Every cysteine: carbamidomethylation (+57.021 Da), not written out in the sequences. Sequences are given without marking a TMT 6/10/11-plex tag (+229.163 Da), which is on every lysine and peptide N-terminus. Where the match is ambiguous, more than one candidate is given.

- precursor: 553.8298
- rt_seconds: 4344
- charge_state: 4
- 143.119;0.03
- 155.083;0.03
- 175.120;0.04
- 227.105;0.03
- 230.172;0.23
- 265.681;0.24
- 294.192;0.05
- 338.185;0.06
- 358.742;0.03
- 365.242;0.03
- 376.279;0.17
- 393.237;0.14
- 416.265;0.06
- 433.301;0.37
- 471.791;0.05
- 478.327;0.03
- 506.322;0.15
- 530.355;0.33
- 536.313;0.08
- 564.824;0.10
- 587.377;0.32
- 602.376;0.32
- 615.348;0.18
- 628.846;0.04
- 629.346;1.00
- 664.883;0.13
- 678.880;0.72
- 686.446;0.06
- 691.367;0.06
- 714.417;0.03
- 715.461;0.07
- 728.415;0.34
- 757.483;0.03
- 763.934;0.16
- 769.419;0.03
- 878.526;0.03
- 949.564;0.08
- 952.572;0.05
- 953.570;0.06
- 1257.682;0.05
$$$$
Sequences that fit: {"EKPQ[+0.9840]EGEVVAVGPGK": "95%"}
Molecular formula: C90[13C]12H169N20[15N]3O30
Monoisotopic mass: 2211.2719 Da
Mass error: +8.2 ppm
Share of listed intensity explained: 73%
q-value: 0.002
Peak assignments:
- y1, 376.28
- y2, 433.30
- y3, 530.36
- y3++, 265.68
- y4, 587.38
- y4++, 294.19
- y5, 686.45
- y6, 757.48
- b2++, 358.74
- b4++, 471.79
- b5++, 536.31
- b6++, 564.82
- b7, 1257.68
- b7++, 629.35
- b8++, 678.88
- b9++, 728.42
- b10++, 763.93
- int. GP, 155.08
- int. PQ[+0.9840], 227.11
- whole tag, 230.17

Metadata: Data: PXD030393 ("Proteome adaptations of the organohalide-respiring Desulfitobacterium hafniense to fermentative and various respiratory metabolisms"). Sampled organism(s): Desulfitobacterium hafniense DCB-2. Sample details: strain: DCB-2; material: cells; extract: OFF-Gel peptide fraction; fraction: 02. The digesting enzyme was trypsin. Data were collected with HCD fragmentation on Orbitrap Fusion Lumos.